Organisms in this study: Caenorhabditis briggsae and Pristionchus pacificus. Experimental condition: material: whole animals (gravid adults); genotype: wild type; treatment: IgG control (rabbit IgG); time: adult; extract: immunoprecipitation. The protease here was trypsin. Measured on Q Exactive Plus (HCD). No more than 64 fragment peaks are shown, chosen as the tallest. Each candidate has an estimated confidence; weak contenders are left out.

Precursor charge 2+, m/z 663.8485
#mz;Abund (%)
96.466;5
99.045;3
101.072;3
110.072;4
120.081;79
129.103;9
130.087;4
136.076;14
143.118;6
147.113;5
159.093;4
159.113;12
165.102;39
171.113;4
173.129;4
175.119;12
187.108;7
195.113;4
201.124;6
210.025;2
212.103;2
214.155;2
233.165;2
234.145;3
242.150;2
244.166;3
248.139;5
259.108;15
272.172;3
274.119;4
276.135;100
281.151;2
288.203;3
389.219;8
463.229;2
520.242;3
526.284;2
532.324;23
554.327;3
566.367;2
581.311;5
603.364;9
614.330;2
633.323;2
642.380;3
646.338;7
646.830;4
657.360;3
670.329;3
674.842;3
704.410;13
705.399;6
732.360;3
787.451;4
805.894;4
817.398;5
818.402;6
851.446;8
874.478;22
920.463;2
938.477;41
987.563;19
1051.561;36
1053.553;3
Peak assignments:
m/z 175.119: y1 +R
m/z 288.203: y2 +L
m/z 532.324: y4 +PF
m/z 603.364: y5 +A
m/z 704.410: y6 +T
m/z 851.446: y7 +M[+15.9949]
m/z 938.477: y8 +S
m/z 1051.561: y9 +I
m/z 526.284: y9^2
m/z 276.135: b2 +FQ
m/z 389.219: b3 +I
m/z 787.451: y7-CH4SO
m/z 874.478: y8-CH4SO
m/z 920.463: y8-H2O
m/z 987.563: y9-CH4SO
m/z 581.311: y10-H2O^2
m/z 259.108: b2-NH3
m/z 248.139: a2
m/z 173.129: internal IS-CO
m/z 201.124: internal IS
m/z 214.155: internal QI-CO
m/z 242.150: internal QI
m/z 101.072: immonium Q
m/z 120.081: immonium F
Possible identities:
1) FQISM[+15.9949]TAPFLR, high
Molecular formula: C61H95N15O16S
Mass error: +1.7 ppm
Explained intensity: 67%
Backbone bonds with an ion: 8 of 10
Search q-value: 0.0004
Species: Pristionchus pacificus
Neutral mass: 1325.682 Da
Order not shown by the fragments: F1-Q2, P8-F9